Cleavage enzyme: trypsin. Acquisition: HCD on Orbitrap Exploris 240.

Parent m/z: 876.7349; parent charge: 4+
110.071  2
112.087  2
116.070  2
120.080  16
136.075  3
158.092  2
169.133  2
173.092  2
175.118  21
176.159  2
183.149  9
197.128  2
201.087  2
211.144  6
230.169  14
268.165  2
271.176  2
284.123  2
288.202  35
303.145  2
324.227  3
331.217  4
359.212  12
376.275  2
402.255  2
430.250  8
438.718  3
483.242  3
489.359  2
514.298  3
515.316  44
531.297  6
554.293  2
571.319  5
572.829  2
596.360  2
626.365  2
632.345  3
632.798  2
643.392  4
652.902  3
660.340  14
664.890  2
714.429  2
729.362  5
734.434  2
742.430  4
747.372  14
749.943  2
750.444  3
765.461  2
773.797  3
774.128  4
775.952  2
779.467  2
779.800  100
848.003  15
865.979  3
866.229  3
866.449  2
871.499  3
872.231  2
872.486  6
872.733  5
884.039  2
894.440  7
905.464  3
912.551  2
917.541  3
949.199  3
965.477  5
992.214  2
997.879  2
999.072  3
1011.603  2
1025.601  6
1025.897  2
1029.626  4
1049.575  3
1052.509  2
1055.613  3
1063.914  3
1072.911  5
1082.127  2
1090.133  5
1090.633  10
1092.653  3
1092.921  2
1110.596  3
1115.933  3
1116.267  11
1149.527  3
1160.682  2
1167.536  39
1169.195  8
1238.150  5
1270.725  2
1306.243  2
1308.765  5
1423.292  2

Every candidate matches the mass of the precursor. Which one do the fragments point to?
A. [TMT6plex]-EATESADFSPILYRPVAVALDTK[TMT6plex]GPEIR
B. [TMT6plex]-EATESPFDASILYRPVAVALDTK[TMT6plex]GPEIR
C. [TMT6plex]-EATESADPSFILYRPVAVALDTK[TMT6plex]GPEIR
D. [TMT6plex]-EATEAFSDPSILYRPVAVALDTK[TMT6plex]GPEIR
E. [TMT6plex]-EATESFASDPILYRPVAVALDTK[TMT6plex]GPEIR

It's E: [TMT6plex]-EATESFASDPILYRPVAVALDTK[TMT6plex]GPEIR.

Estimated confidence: confident
Peak labels:
  112.087 R-NH3 immonium
  120.080 F immonium
  136.075 Y immonium
  158.092 y1-NH3
  169.133 int. PV-CO
  173.092 int. AT
  175.118 y1
  183.149 int. PI-CO
  197.128 int. PV
  211.144 int. PI
  230.169 tag ion
  268.165 int. PVA
  271.176 y2-NH3
  284.123 int. GPE
  288.202 y2
  324.227 int. PIL
  331.217 a1
  359.212 b1
  402.255 a2
  430.250 b2
  514.298 y4
  515.316 y7(2+)
  531.297 b3
  554.293 y5-NH3
  571.319 y5
  572.829 y8(2+)
  632.345 a4
  643.392 int. PILYR
  660.340 b4
  664.890 y10(2+)
  714.429 y11(2+)
  729.362 b5-H2O
  747.372 b5
  749.943 y12(2+)
  750.444 y12(2+)+i
  779.800 y19(3+)
  848.003 y14(2+)
  866.449 a6
  872.231 precursor-H2O(4+)
  872.486 precursor-H2O(4+)+i
  872.733 precursor-H2O(4+)+2i
  894.440 b6
  905.464 b14(2+)
  917.541 y15-NH3(2+)
  965.477 b7
  999.072 y16-NH3(2+)
  1029.626 y7
  1052.509 b8
  1055.613 y17-NH3(2+)
  1072.911 b26(3+)
  1110.596 b27(3+)
  1149.527 b9-H2O
  1160.682 y19-NH3(2+)
  1167.536 b9
  1169.195 y19(2+)
  1238.150 b21(2+)